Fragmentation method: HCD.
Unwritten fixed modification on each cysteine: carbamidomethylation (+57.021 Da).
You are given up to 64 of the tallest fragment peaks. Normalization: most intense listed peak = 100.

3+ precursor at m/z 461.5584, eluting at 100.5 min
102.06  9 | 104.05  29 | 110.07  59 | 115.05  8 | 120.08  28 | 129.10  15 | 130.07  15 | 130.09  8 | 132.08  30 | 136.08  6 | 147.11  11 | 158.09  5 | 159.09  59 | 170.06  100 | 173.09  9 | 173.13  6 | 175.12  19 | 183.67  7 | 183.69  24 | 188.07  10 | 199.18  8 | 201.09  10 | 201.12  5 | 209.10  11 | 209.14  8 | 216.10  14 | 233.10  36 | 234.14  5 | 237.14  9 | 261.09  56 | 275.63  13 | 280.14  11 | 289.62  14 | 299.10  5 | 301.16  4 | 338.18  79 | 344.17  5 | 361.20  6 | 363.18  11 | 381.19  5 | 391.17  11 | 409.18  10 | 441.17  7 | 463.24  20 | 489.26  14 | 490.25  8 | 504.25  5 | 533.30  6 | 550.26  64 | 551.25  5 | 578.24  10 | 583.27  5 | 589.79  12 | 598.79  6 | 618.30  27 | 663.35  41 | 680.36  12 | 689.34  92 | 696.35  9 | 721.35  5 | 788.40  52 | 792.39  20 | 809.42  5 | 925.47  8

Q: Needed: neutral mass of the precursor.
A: Neutral mass = 3 × (m/z − 1.00728) = 1381.653 Da.

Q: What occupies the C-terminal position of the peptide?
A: R, that is, arginine.

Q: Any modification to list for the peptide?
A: No, none to report.

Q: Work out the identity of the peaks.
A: 102.06: immonium E; 110.07: immonium H; 158.09: y1-NH3; 159.09: immonium W; 175.12: y1; 280.14: int. AAH; 344.17: y2-NH3; 361.20: y2; 409.18: int. EAAH; 463.24: y7²⁺; 489.26: y3; 589.79: y10-H2O²⁺; 598.79: y10²⁺; 618.30: y4; 689.34: y5; 788.40: y6; 925.47: y7

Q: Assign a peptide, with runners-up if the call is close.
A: WEAAHVAEQWR (prob. 99%)

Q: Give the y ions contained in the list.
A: y1, y2, y3, y4, y5, y6, y7 and y10.

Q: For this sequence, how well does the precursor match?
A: The m/z should be 461.5582 in theory, so the error is +0.5 ppm.

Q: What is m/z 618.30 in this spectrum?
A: m/z 618.30 is assigned as y4, that is, the last 4 residues (EQWR), charge 1+.